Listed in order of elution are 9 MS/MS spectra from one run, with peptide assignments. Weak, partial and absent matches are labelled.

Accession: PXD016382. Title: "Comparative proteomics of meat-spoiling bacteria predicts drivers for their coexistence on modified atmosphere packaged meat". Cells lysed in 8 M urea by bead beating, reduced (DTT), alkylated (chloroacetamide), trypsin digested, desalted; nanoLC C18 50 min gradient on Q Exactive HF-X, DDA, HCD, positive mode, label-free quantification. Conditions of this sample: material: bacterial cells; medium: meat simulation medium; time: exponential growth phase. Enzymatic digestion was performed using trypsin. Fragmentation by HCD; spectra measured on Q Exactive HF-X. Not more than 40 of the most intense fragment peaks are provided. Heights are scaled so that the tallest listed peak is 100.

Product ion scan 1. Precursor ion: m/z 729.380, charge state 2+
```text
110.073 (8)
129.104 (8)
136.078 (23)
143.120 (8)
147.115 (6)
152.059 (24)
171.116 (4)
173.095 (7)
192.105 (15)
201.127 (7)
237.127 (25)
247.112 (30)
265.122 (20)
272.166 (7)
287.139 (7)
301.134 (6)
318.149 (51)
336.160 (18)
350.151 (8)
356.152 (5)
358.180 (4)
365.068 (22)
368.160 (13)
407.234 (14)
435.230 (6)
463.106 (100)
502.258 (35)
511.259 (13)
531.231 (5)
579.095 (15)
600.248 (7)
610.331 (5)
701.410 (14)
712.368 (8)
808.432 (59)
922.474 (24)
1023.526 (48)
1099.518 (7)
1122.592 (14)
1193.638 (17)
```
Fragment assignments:
- y1-H2O, 129.10
- Y immonium, 136.08
- internal-AV-CO, 143.12
- y1, 147.12
- internal-AV, 171.12
- internal-TA, 173.10
- internal-VT, 201.13
- a2, 237.13
- b2-H2O, 247.11
- b2, 265.12
- internal-TAV, 272.17
- b3-H2O, 318.15
- b3, 336.16
- a4, 407.23
- b4, 435.23
- y4, 511.26
- y5, 610.33
- y7, 808.43
- y8, 922.47
- y9, 1023.53
- y10, 1122.59
- y11, 1193.64
ID: YTAVTNPTVNSYK (confidence 99%)
Chemical formula: C65H100N16O22
Bond coverage: 8 of 12

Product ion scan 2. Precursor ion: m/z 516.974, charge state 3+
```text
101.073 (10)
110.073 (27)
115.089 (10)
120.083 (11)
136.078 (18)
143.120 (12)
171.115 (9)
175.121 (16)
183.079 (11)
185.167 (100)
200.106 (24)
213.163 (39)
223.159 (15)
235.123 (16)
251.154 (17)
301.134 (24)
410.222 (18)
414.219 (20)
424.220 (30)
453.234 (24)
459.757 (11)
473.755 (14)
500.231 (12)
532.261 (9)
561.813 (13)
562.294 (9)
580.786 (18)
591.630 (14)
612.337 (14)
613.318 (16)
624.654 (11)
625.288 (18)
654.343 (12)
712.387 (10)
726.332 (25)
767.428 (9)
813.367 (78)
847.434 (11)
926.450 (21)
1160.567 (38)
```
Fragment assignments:
- H immonium, 110.07
- y1, 175.12
- a2, 185.17
- b2, 213.16
- y11^2, 561.81
- y12^2, 612.34
- y5, 654.34
- y6, 767.43
ID: IVLTGGGALLHNIDR (confidence 90%)
Chemical formula: C68H117N21O20
Bond coverage: 6 of 14

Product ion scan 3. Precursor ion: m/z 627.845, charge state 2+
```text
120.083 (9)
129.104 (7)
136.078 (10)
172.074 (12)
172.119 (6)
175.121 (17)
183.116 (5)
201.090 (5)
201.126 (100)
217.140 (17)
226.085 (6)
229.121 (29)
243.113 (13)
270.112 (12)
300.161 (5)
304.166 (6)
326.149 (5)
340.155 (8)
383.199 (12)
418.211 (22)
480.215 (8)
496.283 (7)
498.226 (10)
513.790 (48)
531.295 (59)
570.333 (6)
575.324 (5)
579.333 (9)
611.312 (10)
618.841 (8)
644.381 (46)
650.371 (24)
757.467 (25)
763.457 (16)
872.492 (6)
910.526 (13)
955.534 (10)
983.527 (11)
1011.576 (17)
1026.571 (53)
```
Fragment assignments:
- y1, 175.12
- a2, 201.13
- b2, 229.12
- internal-AT(-18.01)D, 270.11
- b3, 300.16
- y2, 304.17
- b4, 383.20
- y3, 418.21
- b5-H2O, 480.22
- b5, 498.23
- y9^2, 513.79
- y4, 531.30
- y10^2, 570.33
- b6, 611.31
- p-H2O^2, 618.84
- y5, 644.38
- y6, 757.47
- y7, 872.49
- y8, 955.53
- y9, 1026.57
ID: DLAT(-18.01)DLIINER (confidence 85%)
Chemical formula: C54H91N15O19
Bond coverage: 10 of 10

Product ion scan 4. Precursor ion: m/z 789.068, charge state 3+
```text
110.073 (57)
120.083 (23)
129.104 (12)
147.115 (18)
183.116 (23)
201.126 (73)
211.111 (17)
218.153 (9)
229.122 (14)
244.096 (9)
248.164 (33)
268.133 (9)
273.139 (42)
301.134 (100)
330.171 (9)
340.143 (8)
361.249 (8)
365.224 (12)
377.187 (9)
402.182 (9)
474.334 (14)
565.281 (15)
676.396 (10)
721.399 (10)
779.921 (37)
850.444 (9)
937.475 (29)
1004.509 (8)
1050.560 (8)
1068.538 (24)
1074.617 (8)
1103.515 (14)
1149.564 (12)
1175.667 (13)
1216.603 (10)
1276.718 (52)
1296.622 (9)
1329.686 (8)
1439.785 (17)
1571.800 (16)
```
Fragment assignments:
- H immonium, 110.07
- F immonium, 120.08
- y1-H2O, 129.10
- y1, 147.12
- y3^2, 183.12
- a2, 201.13
- b2-H2O, 211.11
- y2, 218.15
- b2, 229.12
- internal-EN, 244.10
- b3-H2O, 268.13
- internal-LSE, 330.17
- y3, 365.22
- y6, 721.40
- y7, 850.44
- y8, 937.48
- y18^2, 1004.51
- y9, 1050.56
- y20^2, 1068.54
- b13-H2O, 1296.62
- y14, 1571.80
ID: EVGADAIHPGYGFLSENLEFAK picked at isotope +1 (confidence 90%)
Chemical formula: C108H158N26O34
Bond coverage: 10 of 21

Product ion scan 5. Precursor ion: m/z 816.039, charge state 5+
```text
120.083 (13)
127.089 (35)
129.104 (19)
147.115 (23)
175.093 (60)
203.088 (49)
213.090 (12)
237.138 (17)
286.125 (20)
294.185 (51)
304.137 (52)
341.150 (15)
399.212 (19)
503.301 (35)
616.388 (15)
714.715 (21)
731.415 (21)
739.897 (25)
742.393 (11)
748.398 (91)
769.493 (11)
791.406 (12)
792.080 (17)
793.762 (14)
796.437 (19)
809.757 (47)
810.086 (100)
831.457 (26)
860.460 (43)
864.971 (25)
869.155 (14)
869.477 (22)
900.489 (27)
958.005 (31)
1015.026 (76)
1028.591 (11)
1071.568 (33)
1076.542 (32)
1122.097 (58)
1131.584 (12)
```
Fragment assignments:
- b2, 237.14
- y5, 503.30
- y6, 616.39
- y7, 731.42
- b23^3, 793.76
- b24^3, 831.46
- y8, 860.46
- b25^3, 869.16
- y11, 1131.58
ID: HVVGLEGANSAEIDPETKHPIIALLPDQN(+0.98)GVEDLGGTLR (confidence 50%)

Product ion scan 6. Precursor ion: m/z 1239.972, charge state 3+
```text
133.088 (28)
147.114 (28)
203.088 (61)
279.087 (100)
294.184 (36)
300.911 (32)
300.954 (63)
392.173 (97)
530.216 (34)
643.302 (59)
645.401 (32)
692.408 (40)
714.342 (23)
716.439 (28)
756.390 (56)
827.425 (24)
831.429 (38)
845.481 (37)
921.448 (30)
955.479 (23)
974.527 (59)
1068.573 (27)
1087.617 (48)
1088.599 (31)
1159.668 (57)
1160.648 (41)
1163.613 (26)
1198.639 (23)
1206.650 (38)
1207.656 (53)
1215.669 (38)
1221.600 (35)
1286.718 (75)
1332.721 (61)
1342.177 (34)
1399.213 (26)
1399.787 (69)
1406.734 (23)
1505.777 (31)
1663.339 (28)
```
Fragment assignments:
- y1, 147.11
- b2, 279.09
- y2, 294.18
- b3, 392.17
- y6, 692.41
- y21^2, 1163.61
- y11, 1206.65
- y11 isotope, 1207.66
- b25^2, 1342.18
- y27^2, 1505.78
- y31^2, 1663.34
ID: MM(+15.99)LSGGNTLILDEPTNHLDLESITALNDGLLDFK picked at isotope +1 (confidence 80%); alternatively M(+15.99)MLSGGNTLILDEPTNHLDLESITALNDGLLDFK picked at isotope +1 (confidence 10%)

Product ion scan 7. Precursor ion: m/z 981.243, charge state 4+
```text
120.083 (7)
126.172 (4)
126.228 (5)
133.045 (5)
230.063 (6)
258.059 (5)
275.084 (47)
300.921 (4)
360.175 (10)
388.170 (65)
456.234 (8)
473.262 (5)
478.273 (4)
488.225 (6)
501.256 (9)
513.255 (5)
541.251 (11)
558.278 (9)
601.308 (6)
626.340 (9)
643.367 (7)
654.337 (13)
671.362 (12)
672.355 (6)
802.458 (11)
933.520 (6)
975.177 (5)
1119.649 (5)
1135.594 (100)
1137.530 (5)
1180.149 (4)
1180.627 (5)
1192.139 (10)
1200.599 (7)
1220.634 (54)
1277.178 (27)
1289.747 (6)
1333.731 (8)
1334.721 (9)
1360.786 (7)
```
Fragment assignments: nothing assigned
ID: no reliable match

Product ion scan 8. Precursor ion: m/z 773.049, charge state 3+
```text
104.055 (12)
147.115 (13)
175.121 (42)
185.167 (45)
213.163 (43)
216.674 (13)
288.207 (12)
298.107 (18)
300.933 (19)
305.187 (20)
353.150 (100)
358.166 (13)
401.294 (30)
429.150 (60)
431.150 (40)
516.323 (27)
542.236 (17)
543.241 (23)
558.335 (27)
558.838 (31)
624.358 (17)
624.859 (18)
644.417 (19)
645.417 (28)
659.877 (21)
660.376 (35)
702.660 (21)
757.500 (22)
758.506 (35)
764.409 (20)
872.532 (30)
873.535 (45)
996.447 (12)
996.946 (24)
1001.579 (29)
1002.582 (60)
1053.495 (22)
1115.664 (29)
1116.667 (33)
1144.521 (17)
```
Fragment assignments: nothing assigned
ID: unassigned

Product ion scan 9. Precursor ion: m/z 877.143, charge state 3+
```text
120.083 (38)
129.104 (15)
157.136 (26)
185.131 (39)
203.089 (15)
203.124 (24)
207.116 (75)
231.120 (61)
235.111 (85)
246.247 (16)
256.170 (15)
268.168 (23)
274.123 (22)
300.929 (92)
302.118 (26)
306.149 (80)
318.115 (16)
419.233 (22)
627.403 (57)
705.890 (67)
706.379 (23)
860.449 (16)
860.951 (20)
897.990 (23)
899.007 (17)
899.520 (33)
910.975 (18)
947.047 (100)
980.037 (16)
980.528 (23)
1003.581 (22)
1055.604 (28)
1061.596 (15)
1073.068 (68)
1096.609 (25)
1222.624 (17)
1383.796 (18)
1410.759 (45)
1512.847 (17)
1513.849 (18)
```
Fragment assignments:
- F immonium, 120.08
- y1-H2O, 129.10
- a2, 207.12
- b2, 235.11
- y4^2, 268.17
- internal-AMA, 274.12
- b3, 306.15
- internal-MAD, 318.12
- y8, 899.52
- y19^2, 947.05
- y20^2, 1003.58
- y10, 1055.60
- y22^2, 1096.61
- y14, 1383.80
- y15, 1512.85
- y15 isotope, 1513.85
ID: SFAMADLPGLIEGASLGVGLGHQFLK picked at isotope +1 (confidence 90%)
Chemical formula: C120H190N30O34S
Bond coverage: 10 of 25